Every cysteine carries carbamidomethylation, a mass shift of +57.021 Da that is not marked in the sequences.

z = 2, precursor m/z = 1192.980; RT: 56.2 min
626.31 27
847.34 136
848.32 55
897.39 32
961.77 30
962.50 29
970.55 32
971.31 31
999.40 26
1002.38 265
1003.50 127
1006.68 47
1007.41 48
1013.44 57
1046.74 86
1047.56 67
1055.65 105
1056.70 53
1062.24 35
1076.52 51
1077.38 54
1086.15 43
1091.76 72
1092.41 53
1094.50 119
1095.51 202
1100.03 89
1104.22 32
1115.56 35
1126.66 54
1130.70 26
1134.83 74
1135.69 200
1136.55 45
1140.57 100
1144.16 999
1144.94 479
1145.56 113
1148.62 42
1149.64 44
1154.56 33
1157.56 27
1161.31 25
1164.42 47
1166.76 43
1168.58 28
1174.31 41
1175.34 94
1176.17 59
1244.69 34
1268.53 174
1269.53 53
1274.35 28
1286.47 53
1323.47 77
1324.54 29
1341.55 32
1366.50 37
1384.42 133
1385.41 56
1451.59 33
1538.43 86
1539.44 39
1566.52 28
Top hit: SQHSNHRPS[+79.9663]PDQDDEEGIWA
Match probability: 0.98
Modifications: phosphorylation on S9
Calculated mass: 2383.9455 Da
Share of listed intensity explained: 34%
Backbone bonds with an ion: 6 of 19
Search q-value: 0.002
Precursor neutral mass: 2383.945 Da
Residues whose order the peaks leave open: S1-R7, P8-S9, P10-D11, D14-I18, W19-A20
Ions assigned: {"1274.35": "y11", "1538.43": "y13", "847.34": "b7", "1323.47": "b11", "1451.59": "b12", "1566.52": "b13", "1055.65": "b18^2+", "1140.57": "y19-18^2+", "1013.44": "b9-98", "1094.50": "b9-17", "1144.16": "parent-98^2+", "848.32": "b7 isotope", "1324.54": "b11 isotope", "1539.44": "y13 isotope"}

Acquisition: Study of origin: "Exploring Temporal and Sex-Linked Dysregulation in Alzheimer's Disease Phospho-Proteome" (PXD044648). Biological source: Mus musculus. Recorded for this sample: material: hippocampus; time: 9 months of age; extract: TiO2-enriched phosphopeptides. Protease used: trypsin. Fragmentation: CID; instrument: LTQ Orbitrap Elite. Fragment masses are of low resolution, good to about 0.5 m/z.